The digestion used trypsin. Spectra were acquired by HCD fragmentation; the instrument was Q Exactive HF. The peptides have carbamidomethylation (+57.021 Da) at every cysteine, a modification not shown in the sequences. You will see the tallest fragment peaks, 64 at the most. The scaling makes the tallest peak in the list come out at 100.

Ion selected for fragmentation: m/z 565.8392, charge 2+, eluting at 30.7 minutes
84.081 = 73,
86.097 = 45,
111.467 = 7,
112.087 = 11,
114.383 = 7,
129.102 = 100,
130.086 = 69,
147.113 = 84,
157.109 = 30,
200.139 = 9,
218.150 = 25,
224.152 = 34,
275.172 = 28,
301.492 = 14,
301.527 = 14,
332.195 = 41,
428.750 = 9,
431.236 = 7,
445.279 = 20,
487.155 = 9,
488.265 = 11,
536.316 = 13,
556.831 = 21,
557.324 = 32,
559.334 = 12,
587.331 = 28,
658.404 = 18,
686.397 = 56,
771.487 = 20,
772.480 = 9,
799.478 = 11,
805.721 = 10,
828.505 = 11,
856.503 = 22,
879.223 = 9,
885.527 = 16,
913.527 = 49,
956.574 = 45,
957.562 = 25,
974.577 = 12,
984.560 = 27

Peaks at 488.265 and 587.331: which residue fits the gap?
The gap comes to 99.066. The residue that fits is valine (V), residue mass 99.068.

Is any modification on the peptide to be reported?
No, none.

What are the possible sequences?
RPYAVVLGGAK [0.99]

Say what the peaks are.
* 84.081 = Imm-K-NH3
* 86.097 = Imm-L/I
* 112.087 = Imm-R-NH3
* 129.102 = y1-H2O
* 130.086 = y1-NH3
* 147.113 = y1
* 200.139 = y2-H2O
* 218.150 = y2
* 275.172 = y3
* 332.195 = y4
* 428.750 = b8(2+)
* 445.279 = y5
* 488.265 = b4
* 556.831 = precursor-H2O(2+)
* 557.324 = precursor-NH3(2+)
* 559.334 = a5
* 587.331 = b5
* 658.404 = a6
* 686.397 = b6
* 771.487 = a7
* 799.478 = b7
* 828.505 = a8
* 856.503 = b8
* 885.527 = a9
* 913.527 = b9
* 956.574 = a10
* 974.577 = y10
* 984.560 = b10

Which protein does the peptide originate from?
Phosphoglycerate kinase (pgk, A0ABY6I3F0), residues 192 to 202.

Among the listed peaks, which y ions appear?
y1, y2, y3, y4, y5 and y10.

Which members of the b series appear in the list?
b4, b5, b6, b7, b8, b9 and b10.